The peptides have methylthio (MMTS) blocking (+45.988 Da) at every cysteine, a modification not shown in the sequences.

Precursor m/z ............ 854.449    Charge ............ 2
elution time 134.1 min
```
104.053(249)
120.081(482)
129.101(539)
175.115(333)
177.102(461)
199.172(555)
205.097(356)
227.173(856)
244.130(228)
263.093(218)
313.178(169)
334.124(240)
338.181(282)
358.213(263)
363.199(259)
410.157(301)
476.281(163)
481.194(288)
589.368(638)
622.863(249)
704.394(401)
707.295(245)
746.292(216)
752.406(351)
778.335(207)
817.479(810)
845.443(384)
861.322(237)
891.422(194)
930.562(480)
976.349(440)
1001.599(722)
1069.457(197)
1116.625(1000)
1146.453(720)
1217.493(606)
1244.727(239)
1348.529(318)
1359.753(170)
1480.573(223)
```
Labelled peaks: 363.199 [y3+ +TSR] | 476.281 [y4+ +I] | 589.368 [y5+ +L] | 704.394 [y6+ +D] | 817.479 [y7+ +L] | 930.562 [y8+ +I] | 1001.599 [y9+ +A] | 1116.625 [y10+ +D] | 1244.727 [y11+ +K] | 622.863 [y11++] | 1359.753 [y12+ +D] | 752.406 [y14++ +GS] | 205.097 [b2+ +GF] | 707.295 [b7+] | 778.335 [b8+ +A] | 891.422 [b9+ +I] | 177.102 [a2+] | 845.443 [precursor-H2O++] | 244.130 [DK internal] | 120.081 [imm(F)]
Putative peptide: GFGSDKDAILDLITSR
ID confidence: almost certain
Not ruled out: none found
Formula: C74H122N20O26
Theoretical neutral mass: 1706.8839 Da
Matched intensity: 53%
Cleavages seen: 11 of 15
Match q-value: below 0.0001
Precursor neutral mass: 1706.883 Da
Residues whose order the peaks leave open: G1-F2, G3-S4, T14-R16
Looks chimeric with: LLMMAGIDDCYTSAR, 2+, precursor 853.37. Ions: 358.213 [b3+] | 746.292 [y6+] | 861.322 [y7+] | 976.349 [y8+] | 1146.453 [y10+] | 1217.493 [y11+] | 1348.529 [y12+]

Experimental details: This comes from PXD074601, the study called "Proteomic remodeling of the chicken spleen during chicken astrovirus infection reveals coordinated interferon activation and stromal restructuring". Sample: Gallus gallus. Sample conditions: strain: specific-pathogen-free White Leghorn; material: spleen; time: 4 days post-infection. Digestion enzyme: trypsin. Instrument | Q Exactive.